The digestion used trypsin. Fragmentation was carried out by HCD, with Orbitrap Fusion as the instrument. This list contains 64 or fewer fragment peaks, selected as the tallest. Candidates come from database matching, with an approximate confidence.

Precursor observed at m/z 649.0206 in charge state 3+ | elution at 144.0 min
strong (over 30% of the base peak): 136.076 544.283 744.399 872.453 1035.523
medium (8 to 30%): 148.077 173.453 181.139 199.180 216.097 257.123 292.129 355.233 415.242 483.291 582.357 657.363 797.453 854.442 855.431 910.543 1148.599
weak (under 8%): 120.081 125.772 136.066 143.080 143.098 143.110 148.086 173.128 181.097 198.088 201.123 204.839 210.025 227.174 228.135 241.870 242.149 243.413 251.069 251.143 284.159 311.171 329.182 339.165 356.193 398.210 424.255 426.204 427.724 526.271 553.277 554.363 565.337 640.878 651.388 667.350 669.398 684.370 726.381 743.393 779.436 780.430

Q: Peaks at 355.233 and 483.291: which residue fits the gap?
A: The difference is 128.058, which corresponds to glutamine (Q), residue mass 128.059.

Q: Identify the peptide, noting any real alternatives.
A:
#1 LLQQVSQIYQSIEFSR[Label:13C(6)] (99%)

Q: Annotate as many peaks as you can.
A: imm(F) at 120.081, imm(Y) at 136.076, int. SI-CO at 173.128, y1 at 181.139, int. SQ-H2O at 198.088, a2 at 199.180, int. SI at 201.123, int. SQ at 216.097, b2 at 227.174, int. QV at 228.135, int. LQ at 242.149, y2-NH3 at 251.143, int. QQ at 257.123, int. YQ at 292.129, y5++ at 329.182, b3 at 355.233, int. QQV at 356.193, y3-NH3 at 398.210, y3 at 415.242, y7-H2O++ at 427.724, b4 at 483.291, y4-H2O at 526.271, y4 at 544.283, a5 at 554.363, b5-NH3 at 565.337, b5 at 582.357, b6-H2O at 651.388, y5 at 657.363, b6 at 669.398, y6-H2O at 726.381, y6 at 744.399, b7-H2O at 779.436, b7-NH3 at 780.430, b7 at 797.453, y7-H2O at 854.442, y7-NH3 at 855.431, y7 at 872.453, b8 at 910.543, y8 at 1035.523, y9 at 1148.599

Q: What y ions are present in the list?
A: y1, y3, y4, y5, y6, y7, y8 and y9.

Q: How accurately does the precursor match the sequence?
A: With a calculated m/z of 649.0210, the error comes to -0.6 ppm.

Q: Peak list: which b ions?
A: b2, b3, b4, b5, b6, b7 and b8.

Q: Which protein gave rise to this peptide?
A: Eukaryotic translation initiation factor 3 subunit A (EIF3A, Q14152), residues 439 to 454.